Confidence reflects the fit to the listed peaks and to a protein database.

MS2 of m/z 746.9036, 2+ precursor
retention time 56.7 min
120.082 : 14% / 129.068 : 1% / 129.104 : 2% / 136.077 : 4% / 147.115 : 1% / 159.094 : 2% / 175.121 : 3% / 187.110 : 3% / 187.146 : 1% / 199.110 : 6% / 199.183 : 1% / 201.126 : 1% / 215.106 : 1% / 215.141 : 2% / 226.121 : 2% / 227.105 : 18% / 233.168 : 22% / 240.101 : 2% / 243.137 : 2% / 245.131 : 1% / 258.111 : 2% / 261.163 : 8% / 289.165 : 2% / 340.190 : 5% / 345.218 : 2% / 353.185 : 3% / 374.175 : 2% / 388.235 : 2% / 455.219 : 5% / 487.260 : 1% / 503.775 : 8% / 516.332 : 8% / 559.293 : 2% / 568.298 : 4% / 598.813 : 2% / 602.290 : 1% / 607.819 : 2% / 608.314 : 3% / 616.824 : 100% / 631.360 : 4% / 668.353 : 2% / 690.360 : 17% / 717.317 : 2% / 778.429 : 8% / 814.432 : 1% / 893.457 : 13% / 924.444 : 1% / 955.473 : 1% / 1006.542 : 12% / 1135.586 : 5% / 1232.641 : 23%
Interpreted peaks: 175.121 (y1 +R), 289.165 (y2 +N), 388.235 (y3 +V), 516.332 (y4 +K), 631.360 (y5 +D), 778.429 (y6 +F), 893.457 (y7 +D), 1006.542 (y8 +I), 503.775 (y8^2), 1135.586 (y9 +E), 568.298 (y9^2), 1232.641 (y10 +P), 616.824 (y10^2), 690.360 (y11^2 +F), 261.163 (b2 +IF), 487.260 (b4 +PE), 559.293 (y9-H2O^2), 607.819 (y10-H2O^2), 608.314 (y10-NH3^2), 233.168 (a2), 199.110 (int PE-CO), 215.141 (int EI-CO), 227.105 (int PE), 243.137 (int EI), 245.131 (int FP), 340.190 (int PEI), 374.175 (int FPE), 455.219 (int PEID), 602.290 (int PEIDF), 717.317 (int PEIDFD), 120.082 (F immonium)
What it could be: {"IFPEIDFDKVNR": "99%"}
Modified residues: none
Mass error: +13.7 ppm
Intensity explained: 90%
Backbone bonds with an ion: 11 of 11
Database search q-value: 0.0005
Protein: Large ribosomal subunit protein uL5 (rplE, A0AB35G0G1)
Location: 138-149
Precursor neutral mass: 1491.793 Da
Peptide ends: one end was not made by the enzyme
Order taken from the database: none

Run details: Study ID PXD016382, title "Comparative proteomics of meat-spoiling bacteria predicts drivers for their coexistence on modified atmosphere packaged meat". Sample conditions: material: bacterial cells; medium: meat simulation medium; time: exponential growth phase. The digestion used trypsin. The instrument in this experiment was Q Exactive HF-X; ions were fragmented by HCD.